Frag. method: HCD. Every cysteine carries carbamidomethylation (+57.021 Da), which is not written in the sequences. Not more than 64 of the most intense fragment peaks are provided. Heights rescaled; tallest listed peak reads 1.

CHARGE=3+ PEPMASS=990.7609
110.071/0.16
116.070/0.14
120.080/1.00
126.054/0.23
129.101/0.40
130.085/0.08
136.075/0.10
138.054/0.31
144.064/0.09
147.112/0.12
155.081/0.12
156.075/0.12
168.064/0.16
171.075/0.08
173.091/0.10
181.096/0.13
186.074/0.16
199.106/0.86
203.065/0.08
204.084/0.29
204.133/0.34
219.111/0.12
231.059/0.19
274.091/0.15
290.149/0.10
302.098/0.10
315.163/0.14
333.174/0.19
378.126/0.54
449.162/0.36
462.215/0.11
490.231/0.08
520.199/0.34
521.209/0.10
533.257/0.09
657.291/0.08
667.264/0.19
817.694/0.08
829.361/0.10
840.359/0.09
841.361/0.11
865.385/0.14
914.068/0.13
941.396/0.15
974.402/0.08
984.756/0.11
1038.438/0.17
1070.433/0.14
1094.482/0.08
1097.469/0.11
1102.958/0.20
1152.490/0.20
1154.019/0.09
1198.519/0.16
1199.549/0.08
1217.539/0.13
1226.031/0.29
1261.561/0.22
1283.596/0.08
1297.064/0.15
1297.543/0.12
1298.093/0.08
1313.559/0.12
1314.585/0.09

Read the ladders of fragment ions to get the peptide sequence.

From precursor m/z 990.7609 and charge 3+, the neutral mass comes to 2969.261 Da.

y series from the C-terminal end, starting value H2O + H+ (19.018):
y1 147.112: +128.094 = K
y2 204.133: +57.021 = G
y3 333.174: +129.041 = E
y4 462.215: +129.041 = E
y5 533.257: +71.042 = A
y7 840.359: +307.102 = perhaps C(+57.02) + F (order unknown)
y8 941.396: +101.037 = T
y9 1070.433: +129.037 = E
y10 1198.519: +128.086 = K
y11 1313.559: +115.040 = D
The gap from the last y ion to the whole peptide (MH+) is 1656.71, which corresponds to an unread stretch

b series, read from the N-terminus, beginning at a proton (1.007):
b2 231.059: +230.052 = possibly D + D
b3 378.126: +147.067 = F
b4 449.162: +71.036 = A
b5 520.199: +71.037 = A
b6 667.264: +147.065 = F

From b 667.264, y 1313.559 and the neutral mass: 990.45 = an unread stretch

Together the steps give {230.052}FAAF{990.45}DKET{307.102}AEEGK, with each open stretch written as its mass.

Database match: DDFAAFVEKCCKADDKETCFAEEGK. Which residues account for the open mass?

230.052 = DD (calculated 230.054)
990.45 = VEKC(cam)C(cam)KAD (calculated 990.426)
307.102 = C(cam)F (calculated 307.099)
The whole peptide comes to 2969.252 Da, against 2969.261 measured.

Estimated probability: 99%
Ion assignments:
147.11 y1
204.13 y2
333.17 y3
462.22 y4
533.26 y5
840.36 y7
941.40 y8
1070.43 y9
1198.52 y10
1313.56 y11
657.29 y11(2+)
974.40 y16(2+)
1038.44 y17(2+)
1102.96 y18(2+)
1152.49 y19(2+)
1226.03 y20(2+)
1261.56 y21(2+)
1297.06 y22(2+)
914.07 y23(3+)
231.06 b2
378.13 b3
449.16 b4
520.20 b5
667.26 b6
129.10 y1-18
130.09 y1-17
315.16 y3-18
203.07 a2
984.76 precursor-18(3+)
219.11 internal FA
290.15 internal FAA
302.10 internal ADD
120.08 Imm-F